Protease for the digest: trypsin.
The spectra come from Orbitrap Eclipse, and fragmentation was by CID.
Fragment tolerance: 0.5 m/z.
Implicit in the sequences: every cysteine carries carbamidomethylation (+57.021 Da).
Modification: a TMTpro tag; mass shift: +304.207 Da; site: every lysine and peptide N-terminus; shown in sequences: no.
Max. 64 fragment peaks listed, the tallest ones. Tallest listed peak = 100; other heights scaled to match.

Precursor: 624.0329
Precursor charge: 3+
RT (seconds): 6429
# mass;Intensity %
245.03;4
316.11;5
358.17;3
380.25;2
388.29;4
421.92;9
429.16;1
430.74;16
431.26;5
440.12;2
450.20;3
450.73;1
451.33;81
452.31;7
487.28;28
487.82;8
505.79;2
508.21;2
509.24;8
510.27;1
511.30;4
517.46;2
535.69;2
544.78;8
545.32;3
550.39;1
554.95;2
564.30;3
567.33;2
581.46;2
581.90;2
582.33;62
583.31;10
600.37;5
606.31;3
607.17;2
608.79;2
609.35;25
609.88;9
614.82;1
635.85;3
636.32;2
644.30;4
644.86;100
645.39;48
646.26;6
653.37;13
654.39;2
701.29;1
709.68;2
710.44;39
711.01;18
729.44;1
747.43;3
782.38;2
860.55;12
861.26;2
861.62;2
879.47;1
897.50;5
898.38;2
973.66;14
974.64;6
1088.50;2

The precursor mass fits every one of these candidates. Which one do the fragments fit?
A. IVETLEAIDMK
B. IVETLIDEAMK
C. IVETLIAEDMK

B - IVETLIDEAMK.

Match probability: 99%
Peak identities: b9 2+ at 644.86, y1 at 451.33, y2 at 582.33, b10 2+ at 710.44, b6 2+ at 487.28, b8 2+ at 609.35, b5 2+ at 430.74, b6 at 973.66, y3 at 653.37, b5 at 860.55, y2 isotope at 583.31, b5-H2O 2+ at 421.92, b7 2+ at 544.78, y1 isotope at 452.31, b6 isotope at 974.64, b8-H2O 2+ at 600.37, y5 at 897.50, y2-H2O at 564.30, b4 at 747.43, b9-H2O 2+ at 635.85, y3 isotope at 654.39, y5 isotope at 898.38